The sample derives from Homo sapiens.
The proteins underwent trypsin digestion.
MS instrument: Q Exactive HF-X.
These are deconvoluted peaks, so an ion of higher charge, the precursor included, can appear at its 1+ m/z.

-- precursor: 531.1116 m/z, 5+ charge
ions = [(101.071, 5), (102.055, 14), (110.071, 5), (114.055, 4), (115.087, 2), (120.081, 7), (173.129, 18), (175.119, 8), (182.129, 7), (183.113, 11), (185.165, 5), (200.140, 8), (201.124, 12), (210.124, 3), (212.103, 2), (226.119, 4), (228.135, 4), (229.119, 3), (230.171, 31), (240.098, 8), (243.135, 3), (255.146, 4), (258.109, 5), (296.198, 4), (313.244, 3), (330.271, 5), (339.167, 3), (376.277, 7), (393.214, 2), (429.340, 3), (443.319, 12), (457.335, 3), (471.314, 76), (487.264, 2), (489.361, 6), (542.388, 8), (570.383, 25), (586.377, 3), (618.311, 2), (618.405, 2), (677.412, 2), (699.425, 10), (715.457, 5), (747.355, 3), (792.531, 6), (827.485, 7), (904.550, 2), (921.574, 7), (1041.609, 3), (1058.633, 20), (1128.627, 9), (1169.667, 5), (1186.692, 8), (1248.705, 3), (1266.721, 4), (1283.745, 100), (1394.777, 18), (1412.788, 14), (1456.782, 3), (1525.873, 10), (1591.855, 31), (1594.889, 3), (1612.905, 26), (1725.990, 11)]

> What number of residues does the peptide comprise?
Peptide length = 18 residues.

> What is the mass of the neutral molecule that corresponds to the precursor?
2650.522 Da, found by subtracting 1.00728 from the m/z and multiplying the difference by 5.

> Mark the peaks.
101.071 Imm-Q | 102.055 Imm-E | 110.071 Imm-H | 114.055 b1 | 120.081 Imm-F | 173.129 int LS-28 | 175.119 y1 | 183.113 int LS-18 | 200.140 int QV-28 | 201.124 int LS | 226.119 int PQ | 228.135 int QV | 229.119 int VE | 230.171 intact tag | 240.098 int EQ-18 | 243.135 int LE | 258.109 int EQ | 429.340 int K[TMT6plex]V-28 | 443.319 a2 | 457.335 int K[TMT6plex]V | 471.314 b2 | 542.388 a3 | 570.383 b3 | 586.377 int K[TMT6plex]VE | 699.425 b4 | 792.531 y4 | 827.485 b5 | 904.550 y5-17 | 921.574 y5 | 1041.609 y6-17 | 1058.633 y6 | 1169.667 y7-17 | 1186.692 y7 | 1266.721 y8-17 | 1283.745 y8 | 1394.777 y9-18 | 1412.788 y9 | 1525.873 y10 | 1594.889 y11-18 | 1612.905 y11 | 1725.990 y12

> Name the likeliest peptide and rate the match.
[Acetyl]-AK[TMT6plex]VEQVLSLEPQHELK[TMT6plex]FR
Conf.: 99%

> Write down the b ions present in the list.
b1, b2, b3, b4 and b5.

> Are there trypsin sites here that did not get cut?
The missed-cleavage count is 2, with no cut after K2 and K16.